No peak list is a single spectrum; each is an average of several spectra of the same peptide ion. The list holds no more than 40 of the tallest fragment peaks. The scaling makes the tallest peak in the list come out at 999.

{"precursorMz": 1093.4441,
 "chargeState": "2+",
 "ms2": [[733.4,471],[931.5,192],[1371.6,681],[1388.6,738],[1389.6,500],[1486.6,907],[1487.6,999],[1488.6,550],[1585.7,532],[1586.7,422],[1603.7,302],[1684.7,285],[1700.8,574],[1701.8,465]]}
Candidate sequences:
1) WADIDVDDDES[+79.9663]INDNEIK - 0.60
Explained peaks: 1371.6 (y11), 1388.6 (y12-H3PO4), 1389.6 (y12-H3PO4 13C), 1486.6 (y12), 1487.6 (y13-H3PO4), 1488.6 (y13-H3PO4 13C), 1585.7 (y13), 1586.7 (y13 13C), 1700.8 (y14), 1701.8 (y14 13C)

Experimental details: Sample source (organism): Plasmodium falciparum. Fragmentation: CID. Fragment tolerance: 0.5 m/z.